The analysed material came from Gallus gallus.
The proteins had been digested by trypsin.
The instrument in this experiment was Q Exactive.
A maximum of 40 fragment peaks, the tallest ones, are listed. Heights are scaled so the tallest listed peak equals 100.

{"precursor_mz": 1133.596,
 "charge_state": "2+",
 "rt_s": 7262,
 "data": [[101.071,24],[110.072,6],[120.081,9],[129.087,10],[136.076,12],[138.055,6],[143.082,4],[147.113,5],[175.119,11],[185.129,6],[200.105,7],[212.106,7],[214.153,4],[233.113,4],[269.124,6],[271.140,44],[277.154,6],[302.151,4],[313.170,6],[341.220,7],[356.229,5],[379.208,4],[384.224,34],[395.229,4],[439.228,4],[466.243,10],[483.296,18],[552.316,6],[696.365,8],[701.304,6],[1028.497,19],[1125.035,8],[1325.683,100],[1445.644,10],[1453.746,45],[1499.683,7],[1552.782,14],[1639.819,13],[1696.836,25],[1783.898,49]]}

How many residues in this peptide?
Its length is 22 residues.

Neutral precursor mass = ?
A neutral mass of 2265.177 Da follows from (m/z − 1.00728) × 2.

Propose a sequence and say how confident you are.
* AAQLVSGSVQPTVSSFQISGFR - 99%

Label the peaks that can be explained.
immonium Q 101.07; immonium F 120.08; b2 143.08; y1 175.12; int(AQ) 200.11; b3 271.14; int(QLV) 341.22; a4 356.23; y3 379.21; b4 384.22; y4 466.24; b5 483.30; b6-H2O 552.32; b8-H2O 696.37; y9 1028.50; b14 1325.68; y13 1453.75; y14 1552.78; y15 1639.82; y16 1696.84; y17 1783.90

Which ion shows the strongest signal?
m/z 1325.683: b14, the first 14 residues (AAQLVSGSVQPTVS), charge 1+.

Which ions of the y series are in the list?
y1, y3, y4, y9, y13, y14, y15, y16 and y17.

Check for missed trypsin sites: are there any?
No.

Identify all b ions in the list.
b2, b3, b4, b5 and b14.